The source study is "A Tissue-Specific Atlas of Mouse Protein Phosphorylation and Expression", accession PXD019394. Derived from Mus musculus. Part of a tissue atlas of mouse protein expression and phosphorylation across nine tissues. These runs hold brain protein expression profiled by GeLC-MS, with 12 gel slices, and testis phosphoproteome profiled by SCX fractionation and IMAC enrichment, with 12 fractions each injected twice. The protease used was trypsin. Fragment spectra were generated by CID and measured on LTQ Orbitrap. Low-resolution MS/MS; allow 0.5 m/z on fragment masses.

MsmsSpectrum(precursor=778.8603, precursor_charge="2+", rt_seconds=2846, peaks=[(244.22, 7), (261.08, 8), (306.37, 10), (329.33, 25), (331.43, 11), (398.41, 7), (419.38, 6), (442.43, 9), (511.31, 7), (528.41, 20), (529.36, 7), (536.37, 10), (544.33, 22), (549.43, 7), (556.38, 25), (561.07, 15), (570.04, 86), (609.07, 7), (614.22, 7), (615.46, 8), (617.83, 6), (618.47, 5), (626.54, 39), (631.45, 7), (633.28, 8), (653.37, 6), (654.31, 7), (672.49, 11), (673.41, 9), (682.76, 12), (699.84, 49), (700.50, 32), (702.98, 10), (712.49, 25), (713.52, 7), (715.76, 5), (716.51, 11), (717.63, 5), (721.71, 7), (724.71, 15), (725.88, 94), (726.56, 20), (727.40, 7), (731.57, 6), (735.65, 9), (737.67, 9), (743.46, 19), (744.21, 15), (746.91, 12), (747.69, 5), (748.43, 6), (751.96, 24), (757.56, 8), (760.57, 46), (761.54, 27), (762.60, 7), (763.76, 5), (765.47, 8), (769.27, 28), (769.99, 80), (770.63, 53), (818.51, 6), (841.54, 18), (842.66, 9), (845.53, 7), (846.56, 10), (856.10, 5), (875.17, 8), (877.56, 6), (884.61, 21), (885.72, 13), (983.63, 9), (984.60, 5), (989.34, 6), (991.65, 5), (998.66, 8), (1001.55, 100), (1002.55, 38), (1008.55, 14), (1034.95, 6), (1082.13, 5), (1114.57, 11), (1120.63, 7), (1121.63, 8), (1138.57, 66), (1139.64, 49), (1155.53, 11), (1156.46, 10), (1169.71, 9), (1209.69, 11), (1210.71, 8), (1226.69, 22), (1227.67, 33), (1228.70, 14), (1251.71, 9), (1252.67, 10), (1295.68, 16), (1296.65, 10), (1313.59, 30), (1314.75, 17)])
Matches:
- SAFLHC[Carbamidomethyl]EYFASPK: 0.99
Calculated mass: 1555.7129 Da; Precursor error: -4.4 ppm; Backbone bonds with an ion: 11 of 12; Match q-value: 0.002; Observed mass: 1555.706 Da; Cleavage: one end was not made by the enzyme; Order taken from the database: P12-K13
Interpreted peaks:
244.22 → y2
331.43 → y3
549.43 → y5
712.49 → y6
841.54 → y7
1001.55 → y8
1138.57 → y9
570.04 → y9²⁺
1251.71 → y10
626.54 → y10²⁺
699.84 → y11²⁺
735.65 → y12²⁺
306.37 → b3
419.38 → b4
556.38 → b5
716.51 → b6
845.53 → b7
1008.55 → b8
1155.53 → b9
1226.69 → b10
1313.59 → b11
1120.63 → y9-H2O
1121.63 → y9-NH3
1295.68 → b11-H2O
528.41 → a5
769.99 → parent-H2O²⁺
713.52 → y6 isotope
717.63 → b6 isotope
842.66 → y7 isotope
1002.55 → y8 isotope
1139.64 → y9 isotope
1296.65 → b11-H2O isotope
1314.75 → b11 isotope